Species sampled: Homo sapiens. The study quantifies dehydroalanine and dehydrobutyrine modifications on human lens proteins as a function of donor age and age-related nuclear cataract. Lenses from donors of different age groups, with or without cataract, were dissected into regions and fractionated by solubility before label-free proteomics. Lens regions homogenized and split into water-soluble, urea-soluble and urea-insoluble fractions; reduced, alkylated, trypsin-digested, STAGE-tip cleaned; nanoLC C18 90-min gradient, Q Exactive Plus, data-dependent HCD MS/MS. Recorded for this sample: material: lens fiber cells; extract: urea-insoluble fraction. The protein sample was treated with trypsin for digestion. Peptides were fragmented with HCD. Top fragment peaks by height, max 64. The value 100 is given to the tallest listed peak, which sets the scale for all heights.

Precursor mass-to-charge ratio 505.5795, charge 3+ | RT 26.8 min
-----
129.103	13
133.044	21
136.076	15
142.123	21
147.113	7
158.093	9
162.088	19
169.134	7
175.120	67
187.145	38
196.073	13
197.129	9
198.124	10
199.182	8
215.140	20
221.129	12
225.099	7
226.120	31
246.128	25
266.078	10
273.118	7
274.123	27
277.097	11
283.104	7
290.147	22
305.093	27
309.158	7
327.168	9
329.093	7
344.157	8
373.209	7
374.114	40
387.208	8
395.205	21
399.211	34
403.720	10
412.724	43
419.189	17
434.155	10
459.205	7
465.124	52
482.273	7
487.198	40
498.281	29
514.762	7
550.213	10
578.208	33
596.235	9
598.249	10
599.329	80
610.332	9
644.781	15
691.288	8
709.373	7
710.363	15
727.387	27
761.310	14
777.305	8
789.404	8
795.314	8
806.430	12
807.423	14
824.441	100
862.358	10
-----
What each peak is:
133.044  immonium C(cam)
158.093  y1-NH3
175.120  y1
198.124  PQ-CO internal
225.099  SH internal
226.120  PQ internal
246.128  C[Carbamidomethyl]L-CO internal
274.123  C[Carbamidomethyl]L internal
277.097  a2
305.093  b2
309.158  PQT-H2O internal
327.168  PQT internal
387.208  C[Carbamidomethyl]LI internal
399.211  y3
403.720  y7-H2O 2+
412.724  y7 2+
434.155  C[Carbamidomethyl]C[Carbamidomethyl]L internal
465.124  b3
498.281  y4
550.213  a4
578.208  b4
599.329  y5
691.288  b5
709.373  y6-H2O
710.363  y6-NH3
727.387  y6
806.430  y7-H2O
824.441  y7
Best candidate: [Carbamidomethyl]-SC[Carbamidomethyl]C[Carbamidomethyl]LIPQTVSHR
How sure: 90%
Could also be: -
Mass error: +2.4 ppm
Matched intensity: 60%
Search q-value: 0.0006
Protein match: Gamma-crystallin C (CRYGC, P07315)
Location: 78-89
Measured neutral mass: 1513.717 Da